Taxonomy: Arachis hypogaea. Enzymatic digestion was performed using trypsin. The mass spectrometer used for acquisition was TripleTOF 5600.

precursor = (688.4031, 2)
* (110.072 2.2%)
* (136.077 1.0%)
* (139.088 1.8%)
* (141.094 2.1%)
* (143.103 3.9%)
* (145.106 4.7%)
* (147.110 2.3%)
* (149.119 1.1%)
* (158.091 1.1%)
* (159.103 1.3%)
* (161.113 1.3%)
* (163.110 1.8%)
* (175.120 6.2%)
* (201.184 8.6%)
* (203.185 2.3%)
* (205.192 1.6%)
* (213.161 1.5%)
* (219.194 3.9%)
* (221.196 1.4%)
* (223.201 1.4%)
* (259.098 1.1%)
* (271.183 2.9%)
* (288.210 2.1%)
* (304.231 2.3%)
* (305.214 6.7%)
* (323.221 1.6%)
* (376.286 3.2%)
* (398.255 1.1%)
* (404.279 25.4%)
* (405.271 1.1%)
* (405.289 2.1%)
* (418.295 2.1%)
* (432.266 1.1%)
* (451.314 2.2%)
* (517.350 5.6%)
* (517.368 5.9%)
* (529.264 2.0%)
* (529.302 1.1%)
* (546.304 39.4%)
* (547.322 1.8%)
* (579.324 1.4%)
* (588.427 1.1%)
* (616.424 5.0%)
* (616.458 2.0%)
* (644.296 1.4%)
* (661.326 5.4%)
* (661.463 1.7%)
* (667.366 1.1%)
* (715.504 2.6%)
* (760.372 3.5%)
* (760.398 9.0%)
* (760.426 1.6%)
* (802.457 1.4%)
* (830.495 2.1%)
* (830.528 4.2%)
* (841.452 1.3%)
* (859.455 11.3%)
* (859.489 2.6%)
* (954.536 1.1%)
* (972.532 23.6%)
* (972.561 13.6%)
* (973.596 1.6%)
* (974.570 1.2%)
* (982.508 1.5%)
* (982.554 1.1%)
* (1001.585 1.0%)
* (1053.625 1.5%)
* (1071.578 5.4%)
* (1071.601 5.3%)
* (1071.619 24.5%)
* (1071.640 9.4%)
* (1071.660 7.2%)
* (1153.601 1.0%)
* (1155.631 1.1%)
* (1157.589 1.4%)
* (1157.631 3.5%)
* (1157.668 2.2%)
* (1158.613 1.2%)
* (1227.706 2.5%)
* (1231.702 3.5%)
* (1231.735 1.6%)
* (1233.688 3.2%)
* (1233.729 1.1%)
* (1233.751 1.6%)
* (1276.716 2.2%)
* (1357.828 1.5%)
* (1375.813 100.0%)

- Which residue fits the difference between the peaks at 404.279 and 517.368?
  A difference of 113.089 is observed; it matches leucine or isoleucine (L/I), residue mass 113.084.

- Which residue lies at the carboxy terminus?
  Arginine, written R.

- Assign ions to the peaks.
  158.091	y1-NH3
175.120	y1
305.214	tag ion
376.286	a1
404.279	b1
517.368	b2
529.264	y6-NH3
546.304	y6
616.424	b3
644.296	y7-NH3
661.326	y7
715.504	b4
760.398	y8
830.528	b5
841.452	y9-H2O
859.455	y9
954.536	y10-H2O
972.561	y10
973.596	a8
1001.585	b8

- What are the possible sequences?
  [iTRAQ8plex]-VLVVDGGGSLR, secure

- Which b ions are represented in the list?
  b1, b2, b3, b4, b5 and b8.